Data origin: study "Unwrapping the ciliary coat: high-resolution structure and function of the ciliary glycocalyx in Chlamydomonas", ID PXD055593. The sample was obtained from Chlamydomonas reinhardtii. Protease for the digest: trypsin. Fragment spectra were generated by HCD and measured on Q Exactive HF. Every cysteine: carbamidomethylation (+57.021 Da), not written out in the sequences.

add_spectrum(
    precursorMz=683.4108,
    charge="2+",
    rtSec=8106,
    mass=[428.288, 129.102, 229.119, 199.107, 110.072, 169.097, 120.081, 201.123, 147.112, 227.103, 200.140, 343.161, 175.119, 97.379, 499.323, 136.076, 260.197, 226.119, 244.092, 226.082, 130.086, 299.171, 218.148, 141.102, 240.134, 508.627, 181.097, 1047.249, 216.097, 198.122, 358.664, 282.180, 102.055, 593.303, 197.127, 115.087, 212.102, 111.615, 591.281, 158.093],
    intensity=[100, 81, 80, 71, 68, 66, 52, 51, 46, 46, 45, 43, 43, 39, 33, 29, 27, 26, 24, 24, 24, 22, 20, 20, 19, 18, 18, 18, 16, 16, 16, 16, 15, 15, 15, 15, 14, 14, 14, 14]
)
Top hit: VENINAIIAPALK
Estimated confidence: firm
Modified residues: none
Calculated monoisotopic mass: 1364.8028 Da
Bonds covered: 6 of 12
Measured neutral mass: 1364.807 Da
Termini: one end was not made by the enzyme
Marked peaks:
y4	428.288
y1-H2O	129.102
b2	229.119
a2	201.123
y1	147.112
b3	343.161
y5	499.323
y2	260.197
y1-NH3	130.086
INA internal	299.171
APA internal	240.134
IAP internal	282.180
immonium E	102.055